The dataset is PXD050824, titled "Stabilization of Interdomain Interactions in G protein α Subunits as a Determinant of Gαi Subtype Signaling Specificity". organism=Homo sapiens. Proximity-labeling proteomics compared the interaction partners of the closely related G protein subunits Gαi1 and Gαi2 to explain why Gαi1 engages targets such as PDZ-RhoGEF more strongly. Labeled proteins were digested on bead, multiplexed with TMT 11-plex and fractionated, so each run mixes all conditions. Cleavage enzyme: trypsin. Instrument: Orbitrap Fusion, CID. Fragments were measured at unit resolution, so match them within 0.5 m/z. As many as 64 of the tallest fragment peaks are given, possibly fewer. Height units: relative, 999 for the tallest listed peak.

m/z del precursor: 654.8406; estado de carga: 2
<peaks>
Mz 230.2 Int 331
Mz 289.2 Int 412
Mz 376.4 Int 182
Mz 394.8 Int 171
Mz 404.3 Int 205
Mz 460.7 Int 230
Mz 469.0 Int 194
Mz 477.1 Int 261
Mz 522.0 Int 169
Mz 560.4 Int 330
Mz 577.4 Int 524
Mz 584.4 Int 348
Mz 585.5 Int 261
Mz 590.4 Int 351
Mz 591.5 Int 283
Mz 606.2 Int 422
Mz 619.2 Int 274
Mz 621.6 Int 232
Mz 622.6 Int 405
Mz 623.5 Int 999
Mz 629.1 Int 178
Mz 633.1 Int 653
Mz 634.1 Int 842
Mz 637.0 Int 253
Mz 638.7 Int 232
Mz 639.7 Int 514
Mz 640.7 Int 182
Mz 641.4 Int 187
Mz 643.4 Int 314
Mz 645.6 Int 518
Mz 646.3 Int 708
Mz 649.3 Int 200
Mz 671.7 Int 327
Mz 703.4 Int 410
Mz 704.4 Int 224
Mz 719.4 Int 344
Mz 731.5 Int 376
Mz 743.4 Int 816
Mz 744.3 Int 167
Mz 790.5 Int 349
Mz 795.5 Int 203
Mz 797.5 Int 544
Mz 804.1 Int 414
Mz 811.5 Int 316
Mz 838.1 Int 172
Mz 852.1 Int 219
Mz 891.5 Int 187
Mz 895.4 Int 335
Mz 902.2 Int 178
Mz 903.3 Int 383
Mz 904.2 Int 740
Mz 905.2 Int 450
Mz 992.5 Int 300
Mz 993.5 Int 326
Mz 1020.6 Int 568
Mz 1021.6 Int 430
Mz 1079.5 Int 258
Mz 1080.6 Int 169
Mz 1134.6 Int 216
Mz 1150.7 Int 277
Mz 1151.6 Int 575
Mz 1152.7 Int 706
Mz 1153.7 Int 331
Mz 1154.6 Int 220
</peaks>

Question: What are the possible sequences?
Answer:
1. [+229.1629]-SSWLSTEGGR | 0.99

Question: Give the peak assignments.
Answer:
289.2: y3 or a1
376.4: a2
404.3: b2
590.4: b3
606.2: y6
645.6: precursor-H2O(2+)
703.4: b4
704.4: b4 iso1
719.4: y7
790.5: b5
891.5: b6
992.5: y9
1020.6: b7
1021.6: b7 iso1
1134.6: b9

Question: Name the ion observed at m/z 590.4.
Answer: The peak at m/z 590.4 comes from b3, that is, the first 3 residues (SSW), charge 1+.